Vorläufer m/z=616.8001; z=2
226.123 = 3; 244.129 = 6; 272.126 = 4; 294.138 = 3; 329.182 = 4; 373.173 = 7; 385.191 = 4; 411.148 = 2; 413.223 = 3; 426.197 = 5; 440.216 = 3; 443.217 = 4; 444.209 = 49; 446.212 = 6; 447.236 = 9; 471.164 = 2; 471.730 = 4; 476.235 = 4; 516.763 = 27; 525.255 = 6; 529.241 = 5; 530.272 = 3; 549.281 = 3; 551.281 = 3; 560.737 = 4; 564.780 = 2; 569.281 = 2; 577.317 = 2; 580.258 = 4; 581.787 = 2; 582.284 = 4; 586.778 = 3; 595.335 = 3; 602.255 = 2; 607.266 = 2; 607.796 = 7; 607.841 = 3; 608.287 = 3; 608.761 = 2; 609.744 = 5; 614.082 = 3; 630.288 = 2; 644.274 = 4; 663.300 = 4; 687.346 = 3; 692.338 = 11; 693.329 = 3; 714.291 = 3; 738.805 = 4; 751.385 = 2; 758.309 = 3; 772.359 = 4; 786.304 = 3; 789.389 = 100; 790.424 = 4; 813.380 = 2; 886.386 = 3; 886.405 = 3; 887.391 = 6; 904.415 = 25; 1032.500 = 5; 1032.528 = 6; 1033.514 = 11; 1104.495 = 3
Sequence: AEKDPGSTWNK
Reliability: very strong
Mods: none
Elemental formula: C53H81N15O19
Precursor mass error: +1.9 ppm
Backbone bonds with an ion: 5 of 10
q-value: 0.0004
Order not fixed by the main ion series: A1-E2, G6-T8, W9-K11
Interpreted peaks:
226.123 = 3 [n/a]; 244.129 = 6 [y2-NH3+]; 272.126 = 4 [n/a]; 294.138 = 3 [n/a]; 329.182 = 4 [b3+]; 373.173 = 7 [internal-EKD]; 385.191 = 4 [n/a]; 411.148 = 2 [n/a]; 413.223 = 3 [n/a]; 426.197 = 5 [b4-H2O+]; 440.216 = 3 [n/a]; 443.217 = 4 [n/a]; 444.209 = 49 [b4+]; 446.212 = 6 [n/a]; 447.236 = 9 [y3+]; 471.164 = 2 [n/a]; 471.730 = 4 [n/a]; 476.235 = 4 [n/a]; 516.763 = 27 [y9++]; 525.255 = 6 [n/a]; 529.241 = 5 [internal-PGSTW]; 530.272 = 3 [y4-H2O+]; 549.281 = 3 [n/a]; 551.281 = 3 [n/a]; 560.737 = 4 [n/a]; 564.780 = 2 [n/a]; 569.281 = 2 [n/a]; 577.317 = 2 [n/a]; 580.258 = 4 [n/a]; 581.787 = 2 [n/a]; 582.284 = 4 [n/a]; 586.778 = 3 [n/a]; 595.335 = 3 [n/a]; 602.255 = 2 [n/a]; 607.266 = 2 [n/a]; 607.796 = 7 [parent-H2O++]; 607.841 = 3 [n/a]; 608.287 = 3 [parent-NH3++]; 608.761 = 2 [n/a]; 609.744 = 5 [n/a]; 614.082 = 3 [n/a]; 630.288 = 2 [n/a]; 644.274 = 4 [n/a]; 663.300 = 4 [n/a]; 687.346 = 3 [n/a]; 692.338 = 11 [y6+]; 693.329 = 3 [n/a]; 714.291 = 3 [n/a]; 738.805 = 4 [n/a]; 751.385 = 2 [n/a]; 758.309 = 3 [n/a]; 772.359 = 4 [y7-NH3+]; 786.304 = 3 [n/a]; 789.389 = 100 [y7+]; 790.424 = 4 [n/a]; 813.380 = 2 [n/a]; 886.386 = 3 [n/a]; 886.405 = 3 [y8-H2O+]; 887.391 = 6 [y8-NH3+]; 904.415 = 25 [y8+]; 1032.500 = 5 [n/a]; 1032.528 = 6 [n/a]; 1033.514 = 11 [n/a]; 1104.495 = 3 [n/a]

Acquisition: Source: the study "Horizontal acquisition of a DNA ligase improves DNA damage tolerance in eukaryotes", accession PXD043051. Sample: Adineta vaga. The sample: material: whole animal soluble protein extract. The protein sample was treated with trypsin for digestion. The instrument in this experiment was timsTOF Pro.